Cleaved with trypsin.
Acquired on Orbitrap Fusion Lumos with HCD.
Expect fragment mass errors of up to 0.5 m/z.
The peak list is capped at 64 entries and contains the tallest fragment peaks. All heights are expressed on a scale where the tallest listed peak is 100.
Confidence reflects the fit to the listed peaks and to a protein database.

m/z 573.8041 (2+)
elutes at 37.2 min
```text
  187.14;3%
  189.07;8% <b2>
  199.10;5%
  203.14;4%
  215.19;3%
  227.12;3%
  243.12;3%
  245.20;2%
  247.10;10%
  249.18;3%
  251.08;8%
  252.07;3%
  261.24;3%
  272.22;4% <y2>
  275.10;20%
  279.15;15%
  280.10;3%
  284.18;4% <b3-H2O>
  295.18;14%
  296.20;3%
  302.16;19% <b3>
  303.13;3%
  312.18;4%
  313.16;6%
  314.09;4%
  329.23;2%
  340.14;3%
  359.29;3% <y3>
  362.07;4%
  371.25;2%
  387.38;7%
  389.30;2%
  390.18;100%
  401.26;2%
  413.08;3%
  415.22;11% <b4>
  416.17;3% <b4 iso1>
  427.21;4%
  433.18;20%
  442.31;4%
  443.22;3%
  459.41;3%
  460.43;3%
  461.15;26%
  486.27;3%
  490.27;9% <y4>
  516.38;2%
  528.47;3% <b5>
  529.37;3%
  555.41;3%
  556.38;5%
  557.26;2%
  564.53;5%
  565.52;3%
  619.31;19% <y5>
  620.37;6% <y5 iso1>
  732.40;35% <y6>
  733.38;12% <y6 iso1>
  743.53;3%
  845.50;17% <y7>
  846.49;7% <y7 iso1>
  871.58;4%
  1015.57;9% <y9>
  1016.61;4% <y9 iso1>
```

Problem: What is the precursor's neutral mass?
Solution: It is 1145.594 Da, since (m/z − 1.00728) × 2 gives that value.

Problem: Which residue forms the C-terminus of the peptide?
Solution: R, arginine.

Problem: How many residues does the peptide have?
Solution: 10 residues long.

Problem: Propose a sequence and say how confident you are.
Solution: MGLILEMSPR
Probability correct: 99%